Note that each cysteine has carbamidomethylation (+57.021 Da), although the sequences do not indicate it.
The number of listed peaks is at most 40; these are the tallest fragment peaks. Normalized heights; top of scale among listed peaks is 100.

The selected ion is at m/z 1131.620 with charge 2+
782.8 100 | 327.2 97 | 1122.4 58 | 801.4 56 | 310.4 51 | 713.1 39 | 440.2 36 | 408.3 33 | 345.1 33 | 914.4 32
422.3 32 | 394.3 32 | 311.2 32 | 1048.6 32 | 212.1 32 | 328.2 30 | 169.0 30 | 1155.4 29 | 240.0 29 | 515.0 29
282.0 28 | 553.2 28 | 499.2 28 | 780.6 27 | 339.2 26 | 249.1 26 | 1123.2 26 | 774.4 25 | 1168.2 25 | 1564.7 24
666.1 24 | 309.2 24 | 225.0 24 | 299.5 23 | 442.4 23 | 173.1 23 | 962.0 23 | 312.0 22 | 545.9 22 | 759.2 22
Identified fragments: 782.8 y15²⁺ | 327.2 y3-H2O | 1122.4 precursor-H2O²⁺ | 801.4 y8 | 440.2 b4-H2O | 345.1 b3 or y3 | 914.4 y9 | 1155.4 y11 | 240.0 b2-H2O | 553.2 b5-H2O | 499.2 y5 | 442.4 y4
Possible sequences:
1) EQSLLQPPTLQLLNGMGPLGR (0.85)
Matched intensity: 41%
Cleavages seen: 6 of 20
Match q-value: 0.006
Measured neutral mass: 2261.225 Da
Order not fixed by the main ion series: E1-Q6, P7-L10, Q11-L12, N14-M16, P18-R21

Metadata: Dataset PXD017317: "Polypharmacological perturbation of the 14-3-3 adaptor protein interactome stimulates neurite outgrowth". The sample was obtained from Rattus norvegicus. Digested with trypsin. MS/MS acquired on Orbitrap Fusion. Fragments were measured at unit resolution, so match them within 0.5 m/z.